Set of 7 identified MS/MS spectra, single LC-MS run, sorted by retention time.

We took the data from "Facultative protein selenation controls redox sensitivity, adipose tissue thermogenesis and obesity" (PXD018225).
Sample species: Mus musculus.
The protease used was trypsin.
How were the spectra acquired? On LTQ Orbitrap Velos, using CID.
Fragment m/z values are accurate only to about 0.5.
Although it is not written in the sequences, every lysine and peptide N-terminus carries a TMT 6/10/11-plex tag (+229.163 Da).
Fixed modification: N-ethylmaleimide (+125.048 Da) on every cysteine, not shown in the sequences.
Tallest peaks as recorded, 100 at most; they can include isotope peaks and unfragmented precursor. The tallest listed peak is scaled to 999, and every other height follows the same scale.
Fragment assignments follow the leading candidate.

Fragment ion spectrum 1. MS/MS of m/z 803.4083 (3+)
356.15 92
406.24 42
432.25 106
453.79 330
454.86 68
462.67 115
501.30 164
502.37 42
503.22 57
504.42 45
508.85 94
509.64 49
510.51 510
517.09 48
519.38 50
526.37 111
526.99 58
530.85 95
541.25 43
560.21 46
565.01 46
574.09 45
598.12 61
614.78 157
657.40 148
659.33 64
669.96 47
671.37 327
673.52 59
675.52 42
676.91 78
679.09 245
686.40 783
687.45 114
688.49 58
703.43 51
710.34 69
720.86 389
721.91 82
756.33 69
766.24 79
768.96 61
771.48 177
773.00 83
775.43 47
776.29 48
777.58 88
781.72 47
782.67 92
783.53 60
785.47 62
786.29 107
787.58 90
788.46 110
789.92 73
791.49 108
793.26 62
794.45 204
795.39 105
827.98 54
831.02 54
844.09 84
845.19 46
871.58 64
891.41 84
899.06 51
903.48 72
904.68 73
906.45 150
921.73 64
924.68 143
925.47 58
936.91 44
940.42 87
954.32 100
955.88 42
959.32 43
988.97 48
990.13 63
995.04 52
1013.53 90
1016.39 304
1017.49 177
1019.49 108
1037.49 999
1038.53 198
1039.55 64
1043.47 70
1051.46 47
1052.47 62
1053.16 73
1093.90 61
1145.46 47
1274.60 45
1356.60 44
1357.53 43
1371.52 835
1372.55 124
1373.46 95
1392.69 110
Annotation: 432.25 -> y4 | 560.21 -> y5 | 659.33 -> y6 | 788.46 -> y7 | 1016.39 -> y9 | 508.85 -> y9²⁺ | 1145.46 -> y10 | 1274.60 -> y11 | 1371.52 -> y12 | 686.40 -> y12²⁺ | 954.32 -> y17²⁺ | 501.30 -> b3 | 1037.49 -> b8 | 1392.69 -> b11 | 988.97 -> b16²⁺ | 1019.49 -> b8-H2O | 502.37 -> b3 isotope | 1038.53 -> b8 isotope | 1372.55 -> y12 isotope
Peptide call: VGDPPQTLPEEPMEVQGAER 0.99
Error: +5.7 ppm
Bonds covered: 9 of 19
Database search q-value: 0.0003
Observed mass: 2407.203 Da

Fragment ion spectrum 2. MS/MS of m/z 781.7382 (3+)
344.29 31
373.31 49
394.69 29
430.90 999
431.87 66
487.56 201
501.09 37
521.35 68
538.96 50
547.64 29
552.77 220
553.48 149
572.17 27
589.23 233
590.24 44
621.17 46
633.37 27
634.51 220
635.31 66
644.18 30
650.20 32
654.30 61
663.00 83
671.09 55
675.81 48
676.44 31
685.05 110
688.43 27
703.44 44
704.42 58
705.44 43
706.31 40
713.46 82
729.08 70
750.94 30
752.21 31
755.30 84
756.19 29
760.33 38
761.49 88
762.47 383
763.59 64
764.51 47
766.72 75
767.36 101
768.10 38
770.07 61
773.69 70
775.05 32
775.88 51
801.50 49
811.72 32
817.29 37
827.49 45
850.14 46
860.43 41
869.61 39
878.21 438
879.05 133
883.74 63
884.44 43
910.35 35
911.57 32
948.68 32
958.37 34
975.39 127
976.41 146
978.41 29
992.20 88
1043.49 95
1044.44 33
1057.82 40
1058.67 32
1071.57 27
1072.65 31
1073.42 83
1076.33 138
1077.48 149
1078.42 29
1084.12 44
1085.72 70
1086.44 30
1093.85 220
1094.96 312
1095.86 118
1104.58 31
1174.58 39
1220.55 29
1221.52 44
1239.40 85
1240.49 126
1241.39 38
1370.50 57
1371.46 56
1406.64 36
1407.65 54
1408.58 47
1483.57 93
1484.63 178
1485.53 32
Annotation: 589.23 -> y3 | 817.29 -> y5 | 975.39 -> y7 | 1076.33 -> y8 | 1239.40 -> y9 | 1370.50 -> y10 | 1483.57 -> y11 | 860.43 -> b4 | 430.90 -> b4²⁺ | 487.56 -> b5²⁺ | 1104.58 -> b6 | 552.77 -> b6²⁺ | 634.51 -> b7²⁺ | 685.05 -> b8²⁺ | 713.46 -> b9²⁺ | 878.21 -> b12²⁺ | 992.20 -> b13²⁺ | 755.30 -> b10-NH3²⁺ or b10-H2O²⁺ | 590.24 -> y3 isotope | 1371.46 -> y10 isotope
Peptide call: KGTDIMYTGTLDCWR 0.99
Error: +5.2 ppm
Bonds covered: 9 of 14
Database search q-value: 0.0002
Observed mass: 2342.193 Da

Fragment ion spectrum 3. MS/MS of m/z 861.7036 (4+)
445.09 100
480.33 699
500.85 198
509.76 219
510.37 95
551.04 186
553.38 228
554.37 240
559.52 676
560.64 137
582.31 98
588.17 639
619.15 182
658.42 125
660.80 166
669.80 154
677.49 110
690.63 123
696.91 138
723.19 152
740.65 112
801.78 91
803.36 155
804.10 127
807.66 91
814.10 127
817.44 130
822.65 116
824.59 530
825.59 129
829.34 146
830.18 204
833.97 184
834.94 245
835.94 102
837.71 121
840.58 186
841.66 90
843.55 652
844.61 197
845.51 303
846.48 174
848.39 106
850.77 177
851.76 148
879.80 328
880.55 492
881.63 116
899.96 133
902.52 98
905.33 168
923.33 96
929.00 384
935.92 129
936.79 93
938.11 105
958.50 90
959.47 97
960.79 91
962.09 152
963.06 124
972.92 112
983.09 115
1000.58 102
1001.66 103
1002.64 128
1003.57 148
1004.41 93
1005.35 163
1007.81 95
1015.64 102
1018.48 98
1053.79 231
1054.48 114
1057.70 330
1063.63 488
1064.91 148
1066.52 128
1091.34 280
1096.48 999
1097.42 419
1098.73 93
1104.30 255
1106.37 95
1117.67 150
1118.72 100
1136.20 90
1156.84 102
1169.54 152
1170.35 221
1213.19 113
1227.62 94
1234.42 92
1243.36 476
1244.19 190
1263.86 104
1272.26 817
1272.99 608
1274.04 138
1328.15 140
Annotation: 845.51 -> y8 | 958.50 -> y9 | 879.80 -> y14²⁺ | 1053.79 -> y17²⁺ | 1104.30 -> y18²⁺ | 1169.54 -> y19²⁺ | 1243.36 -> y20²⁺ | 959.47 -> b4 | 480.33 -> b4²⁺ | 843.55 -> b10²⁺ | 935.92 -> b12²⁺ | 1000.58 -> b13²⁺ | 1064.91 -> b14²⁺ | 559.52 -> a1 | 846.48 -> y8 isotope
Peptide call: KQEDFMTTMDANEEKINAVVETGR 0.99
Error: +5.0 ppm
Bonds covered: 10 of 23
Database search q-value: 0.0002
Observed mass: 3442.785 Da

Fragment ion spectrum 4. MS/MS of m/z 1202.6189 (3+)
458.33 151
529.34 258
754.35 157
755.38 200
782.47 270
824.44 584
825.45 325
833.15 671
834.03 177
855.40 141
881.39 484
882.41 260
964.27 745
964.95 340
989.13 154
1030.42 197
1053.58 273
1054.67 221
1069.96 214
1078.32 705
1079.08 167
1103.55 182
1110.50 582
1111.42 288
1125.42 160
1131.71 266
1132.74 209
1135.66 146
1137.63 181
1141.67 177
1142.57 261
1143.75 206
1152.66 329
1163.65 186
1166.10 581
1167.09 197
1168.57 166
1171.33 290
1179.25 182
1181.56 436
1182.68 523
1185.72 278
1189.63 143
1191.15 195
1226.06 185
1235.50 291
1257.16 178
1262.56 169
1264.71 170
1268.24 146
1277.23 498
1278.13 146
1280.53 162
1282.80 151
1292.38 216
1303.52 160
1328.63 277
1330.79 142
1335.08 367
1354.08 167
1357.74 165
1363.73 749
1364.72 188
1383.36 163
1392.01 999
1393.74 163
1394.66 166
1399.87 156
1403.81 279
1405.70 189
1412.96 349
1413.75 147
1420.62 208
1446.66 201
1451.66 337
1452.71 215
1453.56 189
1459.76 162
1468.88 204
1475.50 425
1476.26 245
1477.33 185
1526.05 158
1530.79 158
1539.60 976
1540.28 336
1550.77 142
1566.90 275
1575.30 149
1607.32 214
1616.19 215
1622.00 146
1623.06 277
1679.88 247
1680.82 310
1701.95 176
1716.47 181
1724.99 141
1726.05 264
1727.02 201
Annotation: 824.44 -> y5 | 1053.58 -> y7 | 1168.57 -> y8 | 833.15 -> y12²⁺ | 964.27 -> y14²⁺ | 1078.32 -> y16²⁺ | 1135.66 -> y17²⁺ | 1171.33 -> y18²⁺ | 1235.50 -> y19²⁺ | 1335.08 -> y21²⁺ | 1412.96 -> y23²⁺ | 1539.60 -> y26²⁺ | 529.34 -> b2 | 782.47 -> b5 | 881.39 -> b6 | 1451.66 -> b12 | 1679.88 -> b14 | 1277.23 -> b21²⁺ | 1392.01 -> b23²⁺ | 1268.24 -> b21-H2O²⁺ | 458.33 -> b1 or y2-NH3 | 825.45 -> y5 isotope | 882.41 -> b6 isotope | 1054.67 -> y7 isotope | 1452.71 -> b12 isotope | 1680.82 -> b14 isotope
Peptide call: CAPGVVGPTEADIDFDIIRNDNDTFTVK 0.99
Error: +6.2 ppm
Bonds covered: 13 of 27
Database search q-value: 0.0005
Observed mass: 3604.835 Da

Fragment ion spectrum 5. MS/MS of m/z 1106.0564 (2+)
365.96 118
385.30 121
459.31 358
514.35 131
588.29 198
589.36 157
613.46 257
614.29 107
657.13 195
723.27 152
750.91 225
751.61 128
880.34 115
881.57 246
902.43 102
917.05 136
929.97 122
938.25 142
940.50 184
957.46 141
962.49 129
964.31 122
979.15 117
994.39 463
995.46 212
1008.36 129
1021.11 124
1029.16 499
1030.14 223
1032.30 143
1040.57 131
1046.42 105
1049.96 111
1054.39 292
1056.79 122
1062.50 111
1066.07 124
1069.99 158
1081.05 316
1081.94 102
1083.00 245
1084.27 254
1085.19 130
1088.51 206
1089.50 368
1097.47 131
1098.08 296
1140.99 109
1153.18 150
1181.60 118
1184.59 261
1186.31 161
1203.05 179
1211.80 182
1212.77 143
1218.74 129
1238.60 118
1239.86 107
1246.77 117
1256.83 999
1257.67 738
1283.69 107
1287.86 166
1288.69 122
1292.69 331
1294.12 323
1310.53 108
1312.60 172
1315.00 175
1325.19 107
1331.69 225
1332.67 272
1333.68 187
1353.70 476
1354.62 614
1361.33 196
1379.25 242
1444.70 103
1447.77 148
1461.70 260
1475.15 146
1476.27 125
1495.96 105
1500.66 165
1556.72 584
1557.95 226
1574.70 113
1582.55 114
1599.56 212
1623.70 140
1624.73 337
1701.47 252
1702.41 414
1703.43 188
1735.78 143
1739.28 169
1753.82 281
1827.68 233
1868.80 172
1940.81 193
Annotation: 385.30 -> y3 | 514.35 -> y4 | 613.46 -> y5 | 957.46 -> y8 | 1331.69 -> y11 | 1623.70 -> y13 | 459.31 -> b2 | 588.29 -> b3 | 751.61 -> b4 | 880.34 -> b5 | 994.39 -> b6 | 940.50 -> y8-NH3 | 1089.50 -> b7-H2O | 614.29 -> y5 isotope | 995.46 -> b6 isotope
Peptide call: NDEYENLFNMVVEIPR 0.90
Error: +4.6 ppm
Bonds covered: 9 of 15
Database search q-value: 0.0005
Observed mass: 2210.098 Da

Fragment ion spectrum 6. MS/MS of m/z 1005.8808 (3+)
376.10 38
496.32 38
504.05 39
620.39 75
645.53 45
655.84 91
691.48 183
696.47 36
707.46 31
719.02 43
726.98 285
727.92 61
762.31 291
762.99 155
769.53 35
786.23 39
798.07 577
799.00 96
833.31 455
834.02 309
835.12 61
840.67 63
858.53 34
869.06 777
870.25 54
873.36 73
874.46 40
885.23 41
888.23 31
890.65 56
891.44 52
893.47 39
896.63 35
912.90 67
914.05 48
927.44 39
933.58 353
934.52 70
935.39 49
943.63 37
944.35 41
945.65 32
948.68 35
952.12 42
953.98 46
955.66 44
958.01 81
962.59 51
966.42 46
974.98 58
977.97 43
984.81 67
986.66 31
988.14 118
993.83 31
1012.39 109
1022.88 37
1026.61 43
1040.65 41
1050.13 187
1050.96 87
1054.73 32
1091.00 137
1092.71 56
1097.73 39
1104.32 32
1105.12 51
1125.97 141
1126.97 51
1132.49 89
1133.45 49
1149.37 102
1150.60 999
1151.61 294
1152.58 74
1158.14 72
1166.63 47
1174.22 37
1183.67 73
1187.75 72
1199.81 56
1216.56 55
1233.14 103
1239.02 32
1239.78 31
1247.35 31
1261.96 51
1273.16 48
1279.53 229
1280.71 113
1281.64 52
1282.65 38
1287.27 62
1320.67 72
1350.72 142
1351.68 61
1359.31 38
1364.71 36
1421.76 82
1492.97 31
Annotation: 1150.60 -> y9 | 1279.53 -> y10 | 1350.72 -> y11 | 1421.76 -> y12 | 927.44 -> b9 | 1026.61 -> b10 | 1097.73 -> b11 | 655.84 -> b14²⁺ | 691.48 -> b15²⁺ | 726.98 -> b16²⁺ | 762.31 -> b17²⁺ | 798.07 -> b18²⁺ | 833.31 -> b19²⁺ | 869.06 -> b20²⁺ | 933.58 -> b21²⁺ | 1132.49 -> y9-H2O | 1133.45 -> y9-H2O isotope | 1280.71 -> y10 isotope | 1351.68 -> y11 isotope
Peptide call: EAAAAAAAAVAAAAAAAAAAEPYPASGTTK 0.90
Error: +4.2 ppm
Bonds covered: 11 of 29
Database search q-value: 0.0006
Observed mass: 3014.621 Da

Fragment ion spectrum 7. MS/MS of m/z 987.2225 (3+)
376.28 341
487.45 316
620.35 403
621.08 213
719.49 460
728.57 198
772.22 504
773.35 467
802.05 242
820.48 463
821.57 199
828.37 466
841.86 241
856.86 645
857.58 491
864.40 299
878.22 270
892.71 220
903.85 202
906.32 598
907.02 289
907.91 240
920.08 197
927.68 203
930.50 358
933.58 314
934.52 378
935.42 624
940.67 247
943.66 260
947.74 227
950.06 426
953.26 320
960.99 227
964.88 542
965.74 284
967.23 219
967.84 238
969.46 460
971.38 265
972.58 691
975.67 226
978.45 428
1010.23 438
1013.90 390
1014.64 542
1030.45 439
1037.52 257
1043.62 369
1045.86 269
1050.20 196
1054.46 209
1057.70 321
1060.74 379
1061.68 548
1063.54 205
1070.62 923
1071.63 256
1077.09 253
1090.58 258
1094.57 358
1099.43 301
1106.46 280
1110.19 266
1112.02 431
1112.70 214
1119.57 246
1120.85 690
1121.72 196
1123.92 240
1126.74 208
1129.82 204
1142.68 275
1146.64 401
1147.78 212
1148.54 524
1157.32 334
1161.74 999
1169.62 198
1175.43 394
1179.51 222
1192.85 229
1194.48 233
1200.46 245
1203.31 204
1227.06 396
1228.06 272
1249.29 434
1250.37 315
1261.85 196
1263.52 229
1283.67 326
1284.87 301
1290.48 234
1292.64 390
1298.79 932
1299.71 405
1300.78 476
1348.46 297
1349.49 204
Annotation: 376.28 -> y1 | 620.35 -> y3 | 719.49 -> y4 | 820.48 -> y5 | 933.58 -> y6 | 1061.68 -> y8 | 1148.54 -> y9 | 1045.86 -> y17²⁺ | 1094.57 -> y18²⁺ | 1298.79 -> b7 | 828.37 -> b10²⁺ | 856.86 -> b11²⁺ | 906.32 -> b12²⁺ | 950.06 -> b13²⁺ | 978.45 -> b14²⁺ | 1013.90 -> b15²⁺ | 1227.06 -> b19²⁺ | 1292.64 -> b20²⁺ | 1070.62 -> b6 or b16²⁺ | 821.57 -> y5 isotope | 1299.71 -> b7 isotope
Peptide call: KGEPISCEDLGVSGALTVLMK 0.99
Error: +2.6 ppm
Bonds covered: 14 of 20
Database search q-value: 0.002
Observed mass: 2958.646 Da